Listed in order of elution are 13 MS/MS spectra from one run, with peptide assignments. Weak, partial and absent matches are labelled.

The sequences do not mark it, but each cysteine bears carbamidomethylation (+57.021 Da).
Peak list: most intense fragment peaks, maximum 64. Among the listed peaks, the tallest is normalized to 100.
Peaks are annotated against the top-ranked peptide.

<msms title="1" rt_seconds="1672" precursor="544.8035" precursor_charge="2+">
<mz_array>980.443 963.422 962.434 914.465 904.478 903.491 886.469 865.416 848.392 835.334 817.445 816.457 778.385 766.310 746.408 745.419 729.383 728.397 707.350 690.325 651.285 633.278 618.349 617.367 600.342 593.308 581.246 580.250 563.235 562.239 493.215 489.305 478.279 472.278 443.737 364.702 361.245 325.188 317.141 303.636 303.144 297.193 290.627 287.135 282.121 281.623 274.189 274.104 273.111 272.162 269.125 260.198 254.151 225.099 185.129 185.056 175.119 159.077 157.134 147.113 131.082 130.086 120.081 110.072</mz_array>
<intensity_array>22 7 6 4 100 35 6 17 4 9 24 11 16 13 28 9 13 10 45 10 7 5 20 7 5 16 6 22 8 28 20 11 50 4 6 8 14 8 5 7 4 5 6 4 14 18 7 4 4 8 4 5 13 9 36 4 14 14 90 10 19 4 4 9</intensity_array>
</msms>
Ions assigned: 147.113: y1 +K | 260.198: y2 +L | 361.245: y3 +T | 489.305: y4 +Q | 618.349: y5 +Q(deam) | 746.408: y6 +Q | 817.445: y7 +A | 904.478: y8 +S | 185.129: b2 +AL | 272.162: b3 +S | 130.086: y1-NH3 | 472.278: y4-NH3 | 600.342: y5-H2O | 728.397: y6-H2O | 729.383: y6-NH3 | 364.702: y6-H2O^2+ | 886.469: y8-H2O | 443.737: y8-H2O^2+ | 254.151: b3-H2O | 325.188: b4-H2O | 157.134: a2 | 131.082: int. SA-CO | 159.077: int. SA | 269.125: int. SAQ-H2O | 287.135: int. SAQ
Candidate sequences:
1. ALSAQQ(deam)QTLK (probable, 85%)
2. ALSAQ(deam)QQTLK (unlikely, 10%)
Matched intensity: 49% | Order taken from the database: A1-L2

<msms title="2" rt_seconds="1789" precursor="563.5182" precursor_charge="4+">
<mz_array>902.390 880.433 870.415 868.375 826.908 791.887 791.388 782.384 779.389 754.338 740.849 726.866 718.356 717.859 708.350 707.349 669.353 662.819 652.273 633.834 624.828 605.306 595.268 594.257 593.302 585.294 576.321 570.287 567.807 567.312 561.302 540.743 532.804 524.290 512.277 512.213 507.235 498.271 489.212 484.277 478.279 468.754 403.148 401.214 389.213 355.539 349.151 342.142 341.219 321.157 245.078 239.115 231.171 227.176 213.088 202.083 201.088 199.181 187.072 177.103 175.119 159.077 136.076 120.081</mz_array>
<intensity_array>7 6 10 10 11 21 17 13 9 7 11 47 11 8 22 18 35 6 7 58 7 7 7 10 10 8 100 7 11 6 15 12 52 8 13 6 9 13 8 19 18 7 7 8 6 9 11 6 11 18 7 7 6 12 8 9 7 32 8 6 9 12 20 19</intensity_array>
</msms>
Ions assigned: 484.277: y8^2+ | 532.804: y9^2+ +P | 355.539: y9^3+ | 576.321: y10^2+ +S | 633.834: y11^2+ +D | 669.353: y12^2+ +A | 726.866: y13^2+ +D | 791.388: y14^2+ +E | 826.908: y15^2+ +A | 870.415: y16^2+ +S | 202.083: b3 +SGG | 349.151: b4 +F | 512.213: b5 +Y | 524.290: y9-NH3^2+ | 567.312: y10-H2O^2+ | 567.807: y10-NH3^2+ | 624.828: y11-H2O^2+ | 717.859: y13-H2O^2+ | 718.356: y13-NH3^2+ | 782.384: y14-H2O^2+ | 652.273: b7-H2O | 321.157: a4 | 159.077: int. SA | 187.072: int. DA | 201.088: int. AE | 245.078: int. ED | 403.148: int. SAED | 120.081: imm. F | 136.076: imm. Y | 791.887: y14^2+ isotope
Candidate sequences:
1. SGGFYSAEDADSPPERGQRPK (confident, 99%)
Matched intensity: 62% | Order taken from the database: S1-G3, P14-K21

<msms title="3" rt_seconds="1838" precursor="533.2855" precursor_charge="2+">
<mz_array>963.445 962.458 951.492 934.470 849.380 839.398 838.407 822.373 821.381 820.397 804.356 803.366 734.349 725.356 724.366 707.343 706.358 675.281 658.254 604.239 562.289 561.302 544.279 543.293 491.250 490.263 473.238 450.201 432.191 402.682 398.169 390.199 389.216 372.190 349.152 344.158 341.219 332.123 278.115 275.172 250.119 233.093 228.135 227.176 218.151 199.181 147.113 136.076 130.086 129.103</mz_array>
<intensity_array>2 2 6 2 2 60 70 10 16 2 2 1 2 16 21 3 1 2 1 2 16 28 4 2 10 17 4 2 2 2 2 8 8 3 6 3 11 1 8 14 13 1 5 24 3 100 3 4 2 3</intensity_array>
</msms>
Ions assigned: 147.113: y1 +K | 218.151: y2 +A | 275.172: y3 +G | 389.216: y4 +N | 490.263: y5 +T | 561.302: y6 +A | 724.366: y7 +Y | 838.407: y8 +N | 951.492: y9 +I | 227.176: b2 +LI | 341.219: b3 +N | 129.103: y1-H2O | 130.086: y1-NH3 | 372.190: y4-NH3 | 473.238: y5-NH3 | 543.293: y6-H2O | 544.279: y6-NH3 | 706.358: y7-H2O | 707.343: y7-NH3 | 820.397: y8-H2O | 821.381: y8-NH3 | 934.470: y9-NH3 | 199.181: a2 | 228.135: int. IN | 250.119: int. NY-CO | 278.115: int. NY | 344.158: int. ATNG | 349.152: int. NYA | 450.201: int. NYAT | 136.076: imm. Y
Candidate sequences:
1. LINYATNGAK as its M+1 isotope (possible, 60%)
2. LINYATN(deam)GAK (unlikely, 15%)
3. LIN(deam)YATNGAK (unlikely, 15%)

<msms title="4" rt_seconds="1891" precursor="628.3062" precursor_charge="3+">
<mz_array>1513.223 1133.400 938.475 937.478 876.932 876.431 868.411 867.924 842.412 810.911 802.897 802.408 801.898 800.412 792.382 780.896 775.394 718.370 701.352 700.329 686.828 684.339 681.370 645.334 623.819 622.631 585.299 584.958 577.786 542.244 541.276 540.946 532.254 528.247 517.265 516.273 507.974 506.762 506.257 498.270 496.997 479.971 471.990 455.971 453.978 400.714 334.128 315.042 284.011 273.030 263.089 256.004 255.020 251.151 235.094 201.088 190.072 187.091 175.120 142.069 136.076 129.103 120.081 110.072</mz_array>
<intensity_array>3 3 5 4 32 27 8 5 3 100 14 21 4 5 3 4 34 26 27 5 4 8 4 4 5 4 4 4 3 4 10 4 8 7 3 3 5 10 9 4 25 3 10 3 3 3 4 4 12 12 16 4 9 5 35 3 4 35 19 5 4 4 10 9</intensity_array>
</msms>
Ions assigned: 175.120: y1 +R | 516.273: y4 +GFH | 701.352: y6 +GQ | 800.412: y7 +V | 400.714: y7^2+ | 937.478: y8 +H | 718.370: y13^2+ | 775.394: y14^2+ +N | 517.265: y14^3+ | 810.911: y15^2+ +A | 540.946: y15^3+ | 876.431: y16^2+ +M | 263.089: b2 +MM | 334.128: b3 +A | 542.244: b10^2+ | 801.898: y15-H2O^2+ | 867.924: y16-NH3^2+ | 235.094: a2 | 622.631: parent-NH3^3+ | 110.072: imm. H | 120.081: imm. F | 876.932: y16^2+ isotope
Candidate sequences:
1. MMANGGIRDHVGQGFHR (confident, 99%)
Matched intensity: 56% | Order taken from the database: G5-D9, G12-Q13, G14-H16

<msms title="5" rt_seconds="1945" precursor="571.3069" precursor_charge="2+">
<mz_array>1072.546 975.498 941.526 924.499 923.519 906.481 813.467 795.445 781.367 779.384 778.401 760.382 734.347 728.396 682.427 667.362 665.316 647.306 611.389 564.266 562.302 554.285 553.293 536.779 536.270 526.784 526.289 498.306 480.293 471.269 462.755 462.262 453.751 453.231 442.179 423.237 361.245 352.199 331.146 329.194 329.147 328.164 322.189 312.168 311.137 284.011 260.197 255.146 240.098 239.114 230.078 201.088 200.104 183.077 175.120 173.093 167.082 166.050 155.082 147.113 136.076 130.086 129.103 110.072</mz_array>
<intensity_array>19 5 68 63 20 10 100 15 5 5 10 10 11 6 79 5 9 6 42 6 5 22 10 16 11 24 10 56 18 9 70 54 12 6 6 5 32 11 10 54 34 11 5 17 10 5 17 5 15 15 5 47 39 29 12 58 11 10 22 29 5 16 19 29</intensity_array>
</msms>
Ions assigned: 147.113: y1 +K | 260.197: y2 +L | 361.245: y3 +T | 498.306: y4 +H | 611.389: y5 +L | 682.427: y6 +A | 813.467: y7 +M | 941.526: y8 +Q | 471.269: y8^2+ | 201.088: b2 +AQ(deam) | 329.147: b3 +Q | 781.367: b7 | 129.103: y1-H2O | 130.086: y1-NH3 | 480.293: y4-H2O | 923.519: y8-H2O | 924.499: y8-NH3 | 462.262: y8-H2O^2+ | 462.755: y8-NH3^2+ | 526.784: y9-H2O^2+ | 183.077: b2-H2O | 311.137: b3-H2O | 442.179: b4-H2O | 173.093: a2 | 562.302: parent-H2O^2+ | 239.114: int. HT | 322.189: int. ALH | 331.146: int. QMA | 352.199: int. LHT | 423.237: int. ALHT | 453.231: int. MALH | 110.072: imm. H
Candidate sequences:
1. AQ(deam)QMALHTLK (confident, 98%)
Matched intensity: 71% | Order taken from the database: A1-Q2

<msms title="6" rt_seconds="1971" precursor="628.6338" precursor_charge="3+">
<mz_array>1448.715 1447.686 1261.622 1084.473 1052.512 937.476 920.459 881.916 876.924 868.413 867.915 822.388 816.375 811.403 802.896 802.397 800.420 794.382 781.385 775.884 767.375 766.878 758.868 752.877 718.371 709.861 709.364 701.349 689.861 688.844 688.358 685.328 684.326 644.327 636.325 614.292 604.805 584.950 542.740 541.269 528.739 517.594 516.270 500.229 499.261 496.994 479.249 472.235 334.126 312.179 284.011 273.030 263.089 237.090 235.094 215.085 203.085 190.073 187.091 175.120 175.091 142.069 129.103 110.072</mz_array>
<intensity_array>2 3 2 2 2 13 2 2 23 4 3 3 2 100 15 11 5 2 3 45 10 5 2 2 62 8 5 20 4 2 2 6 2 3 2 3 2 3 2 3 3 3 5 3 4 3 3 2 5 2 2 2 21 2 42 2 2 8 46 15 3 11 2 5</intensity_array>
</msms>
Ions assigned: 175.120: y1 +R | 312.179: y2 +H | 516.270: y4 +GF | 644.327: y5 +Q | 701.349: y6 +G | 800.420: y7 +V | 937.476: y8 +H | 1052.512: y9 +D | 604.805: y10^2+ +R | 689.861: y12^2+ +GI | 718.371: y13^2+ +G | 775.884: y14^2+ +N(deam) | 517.594: y14^3+ | 811.403: y15^2+ +A | 541.269: y15^3+ | 876.924: y16^2+ +M | 584.950: y16^3+ | 263.089: b2 +MM | 334.126: b3 +A | 1084.473: b10 | 542.740: b10^2+ | 684.326: y6-NH3 | 920.459: y8-NH3 | 709.364: y13-H2O^2+ | 709.861: y13-NH3^2+ | 766.878: y14-H2O^2+ | 767.375: y14-NH3^2+ | 802.397: y15-H2O^2+ | 802.896: y15-NH3^2+ | 867.915: y16-H2O^2+ | 868.413: y16-NH3^2+ | 235.094: a2 | 175.091: int. MA-CO | 203.085: int. MA | 110.072: imm. H
Candidate sequences:
1. MMAN(deam)GGIRDHVGQGFHR (confident, 99%)
Matched intensity: 78% | Order taken from the database: G6-I7, G14-F15

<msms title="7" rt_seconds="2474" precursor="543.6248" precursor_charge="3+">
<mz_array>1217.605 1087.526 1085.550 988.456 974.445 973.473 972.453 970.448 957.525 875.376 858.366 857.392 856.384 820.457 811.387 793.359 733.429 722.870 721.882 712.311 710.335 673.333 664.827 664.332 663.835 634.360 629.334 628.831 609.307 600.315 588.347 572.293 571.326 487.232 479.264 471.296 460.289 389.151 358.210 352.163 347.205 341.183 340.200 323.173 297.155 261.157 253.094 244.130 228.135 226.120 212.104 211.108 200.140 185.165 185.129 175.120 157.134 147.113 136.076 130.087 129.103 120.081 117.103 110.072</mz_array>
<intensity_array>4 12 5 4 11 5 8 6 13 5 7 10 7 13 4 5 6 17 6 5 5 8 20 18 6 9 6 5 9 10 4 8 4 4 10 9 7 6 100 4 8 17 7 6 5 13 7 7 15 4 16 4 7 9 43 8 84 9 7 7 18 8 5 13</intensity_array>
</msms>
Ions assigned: 147.113: y1 +K | 261.157: y2 +N | 358.210: y3 +P | 471.296: y4 +I | 634.360: y5 +Y | 733.429: y6 +V | 820.457: y7 +S | 957.525: y8 +H | 479.264: y8^2+ | 673.333: y11^2+ +Q(deam)CV | 722.870: y12^2+ +V | 185.129: b2 +AL | 129.103: y1-H2O | 130.087: y1-NH3 | 244.130: y2-NH3 | 340.200: y3-H2O | 341.183: y3-NH3 | 664.332: y11-H2O^2+ | 664.827: y11-NH3^2+ | 157.134: a2 | 212.104: int. PN | 389.151: int. VQ(deam)C | 487.232: int. HSVY | 110.072: imm. H | 136.076: imm. Y
Candidate sequences:
1. ALVQ(deam)CVHSVYIPNK (confident, 99%)
Matched intensity: 65% | Order taken from the database: A1-L2, Q4-V6

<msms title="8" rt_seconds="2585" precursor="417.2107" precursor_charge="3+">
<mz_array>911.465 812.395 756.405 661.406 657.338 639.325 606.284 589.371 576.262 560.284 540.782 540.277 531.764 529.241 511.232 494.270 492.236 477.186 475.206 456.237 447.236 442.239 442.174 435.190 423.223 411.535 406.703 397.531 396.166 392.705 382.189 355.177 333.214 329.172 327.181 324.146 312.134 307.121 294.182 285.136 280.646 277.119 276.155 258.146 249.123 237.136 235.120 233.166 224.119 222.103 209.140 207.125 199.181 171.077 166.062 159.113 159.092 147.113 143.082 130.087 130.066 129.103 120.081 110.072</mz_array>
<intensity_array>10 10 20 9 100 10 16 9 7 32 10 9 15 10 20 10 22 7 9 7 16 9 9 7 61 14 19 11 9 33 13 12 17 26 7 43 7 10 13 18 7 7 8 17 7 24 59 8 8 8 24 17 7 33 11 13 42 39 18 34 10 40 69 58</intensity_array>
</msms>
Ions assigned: 147.113: y1 +K | 276.155: y2 +E | 423.223: y3 +F | 560.284: y4 +H | 280.646: y4^2+ | 657.338: y5 +P | 329.172: y5^2+ | 756.405: y6 +V | 447.236: y7^2+ +H | 540.277: y8^2+ +W | 171.077: b1 +(ac)-Q | 129.103: y1-H2O | 130.087: y1-NH3 | 258.146: y2-H2O | 639.325: y5-H2O | 531.764: y8-NH3^2+ | 477.186: b3-NH3 | 576.262: b4-NH3 | 143.082: a1 | 411.535: parent-NH3^3+ | 207.125: int. PH-CO | 209.140: int. HV-CO | 235.120: int. PH | 237.136: int. HV | 249.123: int. FE-CO | 277.119: int. FE | 285.136: int. HF | 324.146: int. WH | 382.189: int. PHF | 511.232: int. PHFE | 110.072: imm. H | 120.081: imm. F | 159.092: imm. W | 540.782: y8^2+ isotope
Candidate sequences:
1. (ac)-QWHVPHFEK (confident, 99%)
Matched intensity: 73% | Order taken from the database: none

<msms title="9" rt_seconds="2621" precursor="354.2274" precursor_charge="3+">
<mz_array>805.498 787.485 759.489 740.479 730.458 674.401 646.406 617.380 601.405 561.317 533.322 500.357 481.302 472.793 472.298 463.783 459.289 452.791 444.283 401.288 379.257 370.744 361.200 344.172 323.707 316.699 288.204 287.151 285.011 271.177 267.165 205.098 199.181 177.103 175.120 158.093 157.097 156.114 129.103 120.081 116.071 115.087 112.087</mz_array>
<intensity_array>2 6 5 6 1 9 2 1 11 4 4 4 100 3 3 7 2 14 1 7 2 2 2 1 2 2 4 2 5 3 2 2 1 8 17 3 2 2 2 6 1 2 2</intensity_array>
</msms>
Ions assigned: 175.120: y1 +R | 288.204: y2 +L | 401.288: y3 +L | 500.357: y4 +V | 601.405: y5 +T | 379.257: y6^2+ +R | 452.791: y7^2+ +F | 481.302: y8^2+ +G | 157.097: b2 +VG | 561.317: b5 +FRT | 158.093: y1-NH3 | 271.177: y2-NH3 | 740.479: y6-NH3 | 370.744: y6-NH3^2+ | 444.283: y7-NH3^2+ | 472.298: y8-H2O^2+ | 472.793: y8-NH3^2+ | 129.103: a2 | 533.322: a5 | 177.103: int. GF-CO | 205.098: int. GF | 361.200: int. GFR | 112.087: imm. R-NH3 | 120.081: imm. F
Candidate sequences:
1. VGFRTVLLR (confident, 99%)
Matched intensity: 79% | Order taken from the database: none

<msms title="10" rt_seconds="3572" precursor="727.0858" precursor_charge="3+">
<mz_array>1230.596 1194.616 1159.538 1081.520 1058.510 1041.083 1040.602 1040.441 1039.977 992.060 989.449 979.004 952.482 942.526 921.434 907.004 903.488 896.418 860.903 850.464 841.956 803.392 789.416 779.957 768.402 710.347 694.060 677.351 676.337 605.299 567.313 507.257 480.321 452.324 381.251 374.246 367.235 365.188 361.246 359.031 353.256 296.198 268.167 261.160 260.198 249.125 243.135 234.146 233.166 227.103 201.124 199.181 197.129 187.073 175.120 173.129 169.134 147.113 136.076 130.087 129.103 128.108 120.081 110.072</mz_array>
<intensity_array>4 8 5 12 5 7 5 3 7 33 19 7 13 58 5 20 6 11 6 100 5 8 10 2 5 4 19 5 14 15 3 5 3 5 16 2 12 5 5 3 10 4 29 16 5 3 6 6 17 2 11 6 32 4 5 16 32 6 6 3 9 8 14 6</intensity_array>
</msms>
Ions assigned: 147.113: y1 +K | 260.198: y2 +L | 361.246: y3 +T | 903.488: y8 | 850.464: y15^2+ | 907.004: y16^2+ +L | 942.526: y17^2+ +A | 992.060: y18^2+ +V | 694.060: y19^3+ +P | 197.129: b2 +VP | 296.198: b3 +V | 367.235: b4 +A | 480.321: b5 +L | 129.103: y1-H2O | 130.087: y1-NH3 | 841.956: y15-NH3^2+ | 169.134: a2 | 452.324: a5 | 173.129: int. LS-CO | 201.124: int. LS | 227.103: int. PE | 268.167: int. PVA | 381.251: int. PVAL
Candidate sequences:
1. VPVALPEMVRALSAQQQTLK (probable, 90%)
Matched intensity: 59% | Order taken from the database: P6-L12, S13-Q17

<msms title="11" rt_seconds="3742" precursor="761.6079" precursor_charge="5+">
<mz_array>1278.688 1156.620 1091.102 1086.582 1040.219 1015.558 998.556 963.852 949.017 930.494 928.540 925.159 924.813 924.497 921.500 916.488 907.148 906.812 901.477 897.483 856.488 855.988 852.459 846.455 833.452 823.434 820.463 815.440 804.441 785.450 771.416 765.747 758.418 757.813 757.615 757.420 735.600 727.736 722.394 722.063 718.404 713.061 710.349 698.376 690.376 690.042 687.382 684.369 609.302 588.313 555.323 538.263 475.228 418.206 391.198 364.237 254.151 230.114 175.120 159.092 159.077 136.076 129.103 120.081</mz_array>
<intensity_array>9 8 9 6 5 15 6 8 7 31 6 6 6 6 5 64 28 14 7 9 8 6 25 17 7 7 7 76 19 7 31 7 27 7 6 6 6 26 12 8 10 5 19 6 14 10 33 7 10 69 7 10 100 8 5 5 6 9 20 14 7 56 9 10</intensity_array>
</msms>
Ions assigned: 175.120: y1 +R | 418.206: y3 +QD | 475.228: y4 +G | 588.313: y5 +L | 687.382: y6 +V | 758.418: y7 +A | 815.440: y8 +G | 916.488: y9 +T | 1015.558: y10 +V | 555.323: b9^2+ | 820.463: b14^2+ | 855.988: b15^2+ +A | 690.042: b18^3+ +WNG | 1091.102: b19^2+ +L | 727.736: b19^3+ | 1156.620: b20^2+ +M | 771.416: b20^3+ | 804.441: b21^3+ +V | 833.452: b22^3+ +S | 852.459: b23^3+ +G | 906.812: b24^3+ +Y | 930.494: b25^3+ +A | 159.077: int. TG | 230.114: int. TGA | 391.198: int. GYAV | 136.076: imm. Y | 159.092: imm. W | 690.376: b18^3+ isotope | 856.488: b15^2+ isotope | 907.148: b24^3+ isotope
Candidate sequences:
1. KHRPKPHLDSKMLAAWNGLMVSGYAVTGAVLGQDR (confident, 99%)
Matched intensity: 74% | Order taken from the database: K1-D9, S10-A14, W16-G18, Q33-D34

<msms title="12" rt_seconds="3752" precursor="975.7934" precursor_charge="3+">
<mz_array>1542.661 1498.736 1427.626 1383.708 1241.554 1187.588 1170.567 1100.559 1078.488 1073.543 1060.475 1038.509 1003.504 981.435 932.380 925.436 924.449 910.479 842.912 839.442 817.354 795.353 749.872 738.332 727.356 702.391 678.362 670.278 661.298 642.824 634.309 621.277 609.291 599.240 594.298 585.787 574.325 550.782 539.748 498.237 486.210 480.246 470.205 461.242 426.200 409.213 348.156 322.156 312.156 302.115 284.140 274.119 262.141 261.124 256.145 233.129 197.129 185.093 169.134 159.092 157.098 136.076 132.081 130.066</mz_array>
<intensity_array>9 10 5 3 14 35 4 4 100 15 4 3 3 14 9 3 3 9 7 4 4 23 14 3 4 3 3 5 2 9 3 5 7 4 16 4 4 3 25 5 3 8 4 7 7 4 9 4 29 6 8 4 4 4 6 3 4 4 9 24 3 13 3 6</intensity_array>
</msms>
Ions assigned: 262.141: y2 +DK | 409.213: y3 +F | 480.246: y4 +A | 609.291: y5 +E | 738.332: y6 +Q(deam) | 795.353: y7 +G | 981.435: y8 +W | 1078.488: y9 +P | 539.748: y9^2+ | 1241.554: y10 +Y | 621.277: y10^2+ | 1427.626: y11 +W | 1542.661: y12 +D | 185.093: b2 +SP | 348.156: b3 +Y | 461.242: b4 +L | 574.325: b5 +L | 702.391: b6 +Q | 839.442: b7 +H | 910.479: b8 +A | 1073.543: b9 +Y | 1187.588: b10 +N | 594.298: b10^2+ | 642.824: b11^2+ +P | 1383.708: b12 +V | 1498.736: b13 +D | 749.872: b13^2+ | 842.912: b14^2+ +W | 924.449: b15^2+ +Y | 1060.475: y9-H2O | 1170.567: b10-NH3 | 585.787: b10-NH3^2+ | 634.309: b11-NH3^2+ | 157.098: a2 | 169.134: int. PV-CO | 197.129: int. PV | 233.129: int. PY-CO | 256.145: int. PW-CO | 261.124: int. PY | 274.119: int. DW-CO | 284.140: int. PW | 302.115: int. DW | 312.156: int. PVD | 426.200: int. NPVD | 470.205: int. PWGQ(deam) | 486.210: int. HAYN | 498.237: int. PVDW | 661.298: int. PVDWY | 136.076: imm. Y | 159.092: imm. W
Candidate sequences:
1. SPYLLQHAYNPVDWYPWGQ(deam)EAFDK (confident, 99%)
Matched intensity: 90% | Order taken from the database: S1-P2, D23-K24

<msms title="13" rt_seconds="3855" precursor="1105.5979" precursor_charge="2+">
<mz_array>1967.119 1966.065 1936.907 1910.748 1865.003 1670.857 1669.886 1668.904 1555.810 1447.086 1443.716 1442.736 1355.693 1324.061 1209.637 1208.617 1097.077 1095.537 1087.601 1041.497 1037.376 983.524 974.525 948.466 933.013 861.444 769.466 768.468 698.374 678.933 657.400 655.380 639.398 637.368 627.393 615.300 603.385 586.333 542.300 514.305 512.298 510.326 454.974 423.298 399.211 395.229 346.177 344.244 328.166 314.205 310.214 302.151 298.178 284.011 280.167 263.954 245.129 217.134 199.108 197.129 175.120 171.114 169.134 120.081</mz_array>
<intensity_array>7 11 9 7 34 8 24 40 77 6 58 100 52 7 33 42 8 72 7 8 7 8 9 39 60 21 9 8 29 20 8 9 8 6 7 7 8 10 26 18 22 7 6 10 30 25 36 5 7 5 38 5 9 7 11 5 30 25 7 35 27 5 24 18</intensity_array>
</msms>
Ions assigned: 175.120: y1 +R | 399.211: y3 +SH | 512.298: y4 +L | 698.374: y5 +W | 861.444: y6 +Y | 948.466: y7 +S | 1095.537: y8 +F | 1208.617: y9 +L | 1355.693: y10 +F | 1442.736: y11 +S | 1555.810: y12 +L | 1668.904: y13 +I | 1865.003: y15 +PV | 933.013: y15^2+ | 1966.065: y16 +T | 983.524: y16^2+ | 245.129: b2 +FP | 346.177: b3 +T | 542.300: b5 +PV | 655.380: b6 +I | 768.468: b7 +L | 974.525: y16-H2O^2+ | 328.166: b3-H2O | 637.368: b6-H2O | 217.134: a2 | 514.305: a5 | 627.393: a6 | 1097.077: parent-NH3^2+ | 169.134: int. PV-CO | 171.114: int. PT-CO | 197.129: int. PV | 199.108: int. PT | 280.167: int. TPV-H2O | 298.178: int. TPV | 310.214: int. PVI | 395.229: int. PTPV | 423.298: int. PVIL | 510.326: int. PVILS | 657.400: int. PVILSF | 120.081: imm. F
Candidate sequences:
1. FPTPVILSFLFSYWLSHR (confident, 99%)
Matched intensity: 79% | Order taken from the database: F1-P2, P4-V5, S16-H17

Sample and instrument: Taxonomy: Homo sapiens. Proteins were subjected to digestion with trypsin. Ion dissociation was performed by HCD.